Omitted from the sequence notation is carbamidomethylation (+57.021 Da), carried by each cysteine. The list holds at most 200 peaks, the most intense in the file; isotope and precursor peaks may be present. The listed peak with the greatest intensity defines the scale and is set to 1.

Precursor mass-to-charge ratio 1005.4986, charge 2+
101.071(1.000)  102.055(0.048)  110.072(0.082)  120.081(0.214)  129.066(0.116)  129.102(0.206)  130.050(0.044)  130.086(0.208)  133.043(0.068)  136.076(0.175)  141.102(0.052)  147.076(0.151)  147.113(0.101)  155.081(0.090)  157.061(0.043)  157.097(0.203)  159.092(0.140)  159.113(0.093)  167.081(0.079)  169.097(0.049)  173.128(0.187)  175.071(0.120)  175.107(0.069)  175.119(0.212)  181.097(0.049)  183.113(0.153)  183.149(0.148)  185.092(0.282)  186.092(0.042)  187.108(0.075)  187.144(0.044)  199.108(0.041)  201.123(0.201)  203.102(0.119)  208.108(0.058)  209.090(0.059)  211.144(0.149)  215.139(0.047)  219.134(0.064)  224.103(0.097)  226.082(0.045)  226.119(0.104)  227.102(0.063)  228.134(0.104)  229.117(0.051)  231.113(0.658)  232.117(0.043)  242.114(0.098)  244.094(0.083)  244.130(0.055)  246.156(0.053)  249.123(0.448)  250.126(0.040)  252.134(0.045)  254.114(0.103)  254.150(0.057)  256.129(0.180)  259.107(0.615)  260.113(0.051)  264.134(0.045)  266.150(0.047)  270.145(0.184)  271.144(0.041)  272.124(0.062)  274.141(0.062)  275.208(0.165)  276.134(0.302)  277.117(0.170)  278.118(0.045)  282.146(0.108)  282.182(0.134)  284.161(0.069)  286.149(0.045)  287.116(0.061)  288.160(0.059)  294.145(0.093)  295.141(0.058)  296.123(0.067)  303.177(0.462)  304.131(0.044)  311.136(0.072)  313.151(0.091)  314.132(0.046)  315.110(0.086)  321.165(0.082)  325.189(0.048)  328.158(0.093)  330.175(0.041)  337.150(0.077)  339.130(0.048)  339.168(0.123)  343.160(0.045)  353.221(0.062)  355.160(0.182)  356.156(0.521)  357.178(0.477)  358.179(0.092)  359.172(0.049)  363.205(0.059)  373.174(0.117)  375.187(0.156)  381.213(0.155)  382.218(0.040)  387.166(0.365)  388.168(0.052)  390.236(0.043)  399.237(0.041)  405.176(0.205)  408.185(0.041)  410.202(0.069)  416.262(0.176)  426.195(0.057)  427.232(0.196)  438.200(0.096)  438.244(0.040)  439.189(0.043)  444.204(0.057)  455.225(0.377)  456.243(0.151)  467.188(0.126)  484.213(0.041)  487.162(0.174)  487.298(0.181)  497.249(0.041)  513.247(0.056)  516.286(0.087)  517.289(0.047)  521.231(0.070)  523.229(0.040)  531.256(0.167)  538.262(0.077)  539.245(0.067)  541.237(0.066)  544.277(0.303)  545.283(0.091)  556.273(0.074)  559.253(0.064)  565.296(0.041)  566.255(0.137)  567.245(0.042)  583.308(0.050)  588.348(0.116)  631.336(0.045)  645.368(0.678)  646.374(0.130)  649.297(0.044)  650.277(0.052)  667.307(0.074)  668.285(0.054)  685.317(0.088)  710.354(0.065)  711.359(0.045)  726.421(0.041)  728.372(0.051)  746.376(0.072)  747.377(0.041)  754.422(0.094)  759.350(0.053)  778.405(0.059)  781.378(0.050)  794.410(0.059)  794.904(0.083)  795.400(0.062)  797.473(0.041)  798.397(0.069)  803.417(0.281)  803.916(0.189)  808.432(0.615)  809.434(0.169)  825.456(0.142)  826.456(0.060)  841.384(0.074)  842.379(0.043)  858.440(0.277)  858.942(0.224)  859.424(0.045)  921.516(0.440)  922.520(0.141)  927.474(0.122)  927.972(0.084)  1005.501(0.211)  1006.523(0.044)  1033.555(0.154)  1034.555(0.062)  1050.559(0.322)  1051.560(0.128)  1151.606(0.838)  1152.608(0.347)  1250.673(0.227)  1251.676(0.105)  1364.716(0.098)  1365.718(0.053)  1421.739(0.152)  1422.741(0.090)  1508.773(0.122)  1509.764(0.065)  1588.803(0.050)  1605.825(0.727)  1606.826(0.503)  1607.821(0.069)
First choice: EFQPSGNVTELYGTAIGAR - 99%
Elemental formula: C88H136N24O30; Theoretical neutral mass: 2008.9854 Da; Mass error: -1.4 ppm; Cleavages seen: 17 of 18; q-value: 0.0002; Protein match: Proteasome subunit alpha type-6 (PRE5, P40302); Protein positions: 146-164; Measured neutral mass: 2008.983 Da; Cleavage: one end was not made by the enzyme; Order not fixed by the main ion series: E1-F2
What each peak is: 101.071 -> immonium Q, 1151.606 -> y11+, 1605.825 -> y16+, 645.368 -> y7+, 259.107 -> b2-H2O+, 808.432 -> y8+, 356.156 -> int(PSGN), 1606.826 -> y16+ 13C, 303.177 -> y3+, 249.123 -> a2+, 921.516 -> y9+, 455.225 -> int(PSGNV), 387.166 -> b3-H2O+, 1152.608 -> y11+ 13C, 1050.559 -> y10+, 276.134 -> int(FQ), 185.092 -> int(PS), 803.417 -> y16++, 858.440 -> y17-H2O++, 1250.673 -> y12+, 858.942 -> y17-H2O++ 13C, 120.081 -> immonium F, 175.119 -> y1+, 1005.501 -> precursor++, 405.176 -> b3+, 157.097 -> int(PS-CO), 201.123 -> int(VT), 803.916 -> y16++ 13C, 173.128 -> int(VT-CO), 487.298 -> y5+, 416.262 -> y4+, 136.076 -> immonium Y, 277.117 -> b2+, 809.434 -> y8+ 13C, 183.113 -> int(VT-H2O), 1421.739 -> y14+, 922.520 -> y9+ 13C, 646.374 -> y7+ 13C, 1051.560 -> y10+ 13C, 1508.773 -> y15+, 129.066 -> int(GA), 588.348 -> y6+, 1251.676 -> y12+ 13C, 226.119 -> int(QP), 242.114 -> int(PSG), 1364.716 -> y13+, 224.103 -> int(PSG-H2O), 313.151 -> int(QPS), 1422.741 -> y14+ 13C, 794.904 -> y16-NH3++, 167.081 -> int(PS-H2O), 841.384 -> b8-H2O+, 556.273 -> int(PSGNVT), 746.376 -> y15-NH3++, 1607.821 -> y16+ 13C2, 1509.764 -> y15+ 13C, 795.400 -> y16-NH3++ 13C, 794.410 -> y16-H2O++, 295.141 -> int(QPS-H2O), 1365.718 -> y13+ 13C, 246.156 -> y2+, 388.168 -> b3-H2O+ 13C, 260.113 -> b2-H2O+ 13C, 1588.803 -> y16-NH3+, 102.055 -> a1+, 278.118 -> b2+ 13C, 286.149 -> y3-NH3+, 399.237 -> y4-NH3+, 250.126 -> a2+ 13C

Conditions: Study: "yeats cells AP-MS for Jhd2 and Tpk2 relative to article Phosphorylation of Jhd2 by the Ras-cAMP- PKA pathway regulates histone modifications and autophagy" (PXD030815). Sample: Saccharomyces cerevisiae. The study asks how glucose availability, via the Ras-cAMP-PKA pathway, regulates histone H3K4 trimethylation through phosphorylation of the demethylase Jhd2 by the PKA subunit Tpk2. Affinity purification-mass spectrometry of tagged Jhd2 and Tpk2 from yeast was used to find interacting proteins and to map Jhd2 phosphorylation sites (S321, S340). Yeast grown in YPD to OD600 1.0; bead-beater lysis; anti-FLAG or IgG bead pull-down of tagged bait; on-bead reduction, alkylation, trypsin digestion; C18 desalting; nanoLC (PepMap C18, 70 min gradient) on Q Exactive HF, DDA; Proteome Discoverer search with phosphosites. enzyme=trypsin. Data were collected with HCD fragmentation on Q Exactive HF.